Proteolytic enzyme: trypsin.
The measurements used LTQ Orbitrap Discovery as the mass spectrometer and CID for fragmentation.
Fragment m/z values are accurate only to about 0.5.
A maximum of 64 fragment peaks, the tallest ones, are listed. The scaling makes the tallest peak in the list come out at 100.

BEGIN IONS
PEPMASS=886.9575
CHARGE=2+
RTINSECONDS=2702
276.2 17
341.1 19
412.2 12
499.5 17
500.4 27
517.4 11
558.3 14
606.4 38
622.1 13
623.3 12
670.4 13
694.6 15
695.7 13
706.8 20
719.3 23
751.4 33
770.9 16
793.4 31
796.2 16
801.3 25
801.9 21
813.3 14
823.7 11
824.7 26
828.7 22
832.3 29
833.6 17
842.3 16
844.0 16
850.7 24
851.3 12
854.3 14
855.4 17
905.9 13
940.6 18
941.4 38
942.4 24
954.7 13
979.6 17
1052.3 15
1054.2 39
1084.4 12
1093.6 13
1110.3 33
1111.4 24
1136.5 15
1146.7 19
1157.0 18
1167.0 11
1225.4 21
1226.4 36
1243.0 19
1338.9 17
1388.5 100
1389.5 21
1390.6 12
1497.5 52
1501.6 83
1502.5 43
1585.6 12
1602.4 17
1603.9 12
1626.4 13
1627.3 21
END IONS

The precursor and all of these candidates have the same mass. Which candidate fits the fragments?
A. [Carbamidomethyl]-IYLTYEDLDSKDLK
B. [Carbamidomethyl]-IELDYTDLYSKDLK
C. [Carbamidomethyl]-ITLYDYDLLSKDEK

Choice C ([Carbamidomethyl]-ITLYDYDLLSKDEK). The counts of b and y ions that match are 4 for A, 4 for B and 16 for C.

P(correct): 0.90
Assigned peaks:
y2	276.2
y5	606.4
y6	719.3
y7	832.3
y9	1110.3
y10	1225.4
y11	1388.5
y12	1501.6
y12++	751.4
y13	1602.4
y13++	801.9
b7	941.4
b8	1054.2
b12	1497.5
y13-NH3	1585.6
b7 iso1	942.4
y9 iso1	1111.4
y11 iso1	1389.5
y12 iso1	1502.5